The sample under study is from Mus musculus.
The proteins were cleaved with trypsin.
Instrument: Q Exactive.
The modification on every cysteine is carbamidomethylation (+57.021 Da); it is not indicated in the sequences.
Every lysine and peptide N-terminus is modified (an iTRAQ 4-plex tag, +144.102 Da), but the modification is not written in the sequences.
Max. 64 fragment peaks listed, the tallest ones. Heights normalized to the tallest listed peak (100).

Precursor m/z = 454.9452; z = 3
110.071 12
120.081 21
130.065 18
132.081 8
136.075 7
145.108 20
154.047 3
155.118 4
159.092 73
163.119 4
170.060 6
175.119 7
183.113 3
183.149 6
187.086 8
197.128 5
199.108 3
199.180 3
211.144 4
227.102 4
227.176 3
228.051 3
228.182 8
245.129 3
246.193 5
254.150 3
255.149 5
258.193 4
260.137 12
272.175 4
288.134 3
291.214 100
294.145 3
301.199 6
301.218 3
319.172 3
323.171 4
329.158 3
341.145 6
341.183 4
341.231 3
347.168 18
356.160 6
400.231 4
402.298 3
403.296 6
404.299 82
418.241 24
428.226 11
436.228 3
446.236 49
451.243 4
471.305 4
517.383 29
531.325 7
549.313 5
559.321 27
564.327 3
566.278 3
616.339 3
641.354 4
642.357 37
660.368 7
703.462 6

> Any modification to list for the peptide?
No modifications to list.

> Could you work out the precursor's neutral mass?
By the relation M = (m/z − 1.00728) × 3, M is 1361.814 Da.

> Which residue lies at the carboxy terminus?
Lysine [K].

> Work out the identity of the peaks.
291.214 = y(1), 404.299 = y(2), 517.383 = y(3), 703.462 = y(4), 260.137 = b(1), 347.168 = b(2), 446.236 = b(3), 559.321 = b(4), 660.368 = b(5), 329.158 = b(2)-H2O, 428.226 = b(3)-H2O, 642.357 = b(5)-H2O, 319.172 = a(2), 418.241 = a(3), 531.325 = a(4), 199.180 = LL-CO internal, 227.176 = LL internal, 288.134 = TW internal, 159.092 = immonium W, 145.108 = intact tag

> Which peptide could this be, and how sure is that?
1. DSVLTWLLK - 99%

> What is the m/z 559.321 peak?
m/z 559.321 is b(4): the first 4 residues (DSVL), charge 1+.

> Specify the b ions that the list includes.
b1, b2, b3, b4 and b5.